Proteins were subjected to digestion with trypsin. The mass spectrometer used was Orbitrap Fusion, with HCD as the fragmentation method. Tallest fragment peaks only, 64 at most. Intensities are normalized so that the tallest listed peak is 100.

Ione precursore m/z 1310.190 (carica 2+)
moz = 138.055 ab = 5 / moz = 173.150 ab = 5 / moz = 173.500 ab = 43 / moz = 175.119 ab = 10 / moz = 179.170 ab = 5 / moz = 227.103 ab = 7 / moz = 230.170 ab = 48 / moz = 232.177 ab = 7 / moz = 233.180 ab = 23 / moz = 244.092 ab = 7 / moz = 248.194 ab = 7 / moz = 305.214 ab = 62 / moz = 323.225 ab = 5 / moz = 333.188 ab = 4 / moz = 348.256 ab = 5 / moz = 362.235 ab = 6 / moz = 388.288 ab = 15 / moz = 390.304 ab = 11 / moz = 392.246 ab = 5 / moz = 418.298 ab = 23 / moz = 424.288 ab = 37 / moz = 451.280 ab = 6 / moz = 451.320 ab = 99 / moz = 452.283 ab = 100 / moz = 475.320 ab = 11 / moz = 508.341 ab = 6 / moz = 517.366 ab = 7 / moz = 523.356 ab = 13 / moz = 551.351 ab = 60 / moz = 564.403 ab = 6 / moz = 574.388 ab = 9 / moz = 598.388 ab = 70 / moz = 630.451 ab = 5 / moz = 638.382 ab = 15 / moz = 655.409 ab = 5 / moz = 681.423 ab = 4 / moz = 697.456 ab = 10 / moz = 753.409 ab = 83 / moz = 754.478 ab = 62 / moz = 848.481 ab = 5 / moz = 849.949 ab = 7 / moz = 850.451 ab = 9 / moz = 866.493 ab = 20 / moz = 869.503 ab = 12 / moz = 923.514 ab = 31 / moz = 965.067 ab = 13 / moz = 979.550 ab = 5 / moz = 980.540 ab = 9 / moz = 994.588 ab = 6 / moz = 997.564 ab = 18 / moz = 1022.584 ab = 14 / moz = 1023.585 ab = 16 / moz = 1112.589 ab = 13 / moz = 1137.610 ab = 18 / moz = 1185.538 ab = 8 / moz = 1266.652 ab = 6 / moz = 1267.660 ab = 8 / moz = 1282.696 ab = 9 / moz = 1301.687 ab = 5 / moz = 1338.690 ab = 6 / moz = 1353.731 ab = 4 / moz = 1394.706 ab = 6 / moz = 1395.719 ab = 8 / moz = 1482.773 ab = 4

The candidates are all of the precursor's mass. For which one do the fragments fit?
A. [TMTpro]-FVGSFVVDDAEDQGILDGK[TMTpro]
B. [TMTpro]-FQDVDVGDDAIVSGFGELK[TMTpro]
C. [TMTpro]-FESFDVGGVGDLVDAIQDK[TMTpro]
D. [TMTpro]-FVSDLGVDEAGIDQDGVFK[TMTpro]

(D)

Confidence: 99%
Peak assignments:
mz,ion
244.092,internal-DQ
305.214,whole tag
424.288,a1
451.320,y1
452.283,b1
523.356,a2
551.351,b2
598.388,y2
638.382,b3
697.456,y3
753.409,b4
754.478,y4
848.481,b5-H2O
866.493,b5
869.503,y5
923.514,b6
979.550,y6-H2O
980.540,y6-NH3
994.588,a7
997.564,y6
1022.584,b7
1023.585,b7 M+1
1112.589,y7
1137.610,b8
1266.652,b9
1267.660,b9 M+1
1282.696,y9
1301.687,prec-NH3²⁺
1353.731,y10
1394.706,b11
1395.719,b11 M+1
1482.773,y11